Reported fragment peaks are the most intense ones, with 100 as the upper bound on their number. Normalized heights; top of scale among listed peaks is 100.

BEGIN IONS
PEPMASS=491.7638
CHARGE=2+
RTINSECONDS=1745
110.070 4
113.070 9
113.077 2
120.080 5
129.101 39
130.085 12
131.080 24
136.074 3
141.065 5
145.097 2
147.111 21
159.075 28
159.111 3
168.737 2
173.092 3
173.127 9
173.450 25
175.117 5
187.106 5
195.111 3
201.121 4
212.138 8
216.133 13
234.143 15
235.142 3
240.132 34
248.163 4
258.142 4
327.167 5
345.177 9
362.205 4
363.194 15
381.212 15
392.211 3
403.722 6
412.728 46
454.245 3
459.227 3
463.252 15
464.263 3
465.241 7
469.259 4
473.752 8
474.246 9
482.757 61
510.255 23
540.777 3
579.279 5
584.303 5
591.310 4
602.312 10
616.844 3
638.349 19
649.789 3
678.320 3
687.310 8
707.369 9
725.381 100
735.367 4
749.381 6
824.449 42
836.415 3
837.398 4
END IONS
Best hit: GTVSKEFSK (99%)
Modified residues: none
Formula: C43H71N11O15
Error: -0.1 ppm
Explained intensity: 80%
Labelled peaks: 120.080 imm(F) | 129.101 y1-H2O | 130.085 y1-NH3 | 131.080 a2 | 141.065 b2-H2O | 147.111 y1 | 159.075 b2 | 159.111 int(VS-CO) | 173.127 int(TV-CO) | 187.106 int(VS) | 201.121 int(TV) | 216.133 y2-H2O | 234.143 y2 | 240.132 b3-H2O | 258.142 b3 | 327.167 b4-H2O | 345.177 b4 | 363.194 y6(2+) | 381.212 y3 | 403.722 y7-H2O(2+) | 412.728 y7(2+) | 454.245 y8-H2O(2+) | 463.252 y8(2+) | 482.757 p-H2O(2+) | 510.255 y4 | 584.303 b6-H2O | 602.312 b6 | 638.349 y5 | 707.369 y6-H2O | 725.381 y6 | 749.381 b7 | 824.449 y7 | 836.415 b8

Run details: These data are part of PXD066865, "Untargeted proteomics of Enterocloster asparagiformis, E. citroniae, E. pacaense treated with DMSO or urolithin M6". Proteins were subjected to digestion with trypsin. Measurements were performed with Orbitrap Fusion as the instrument.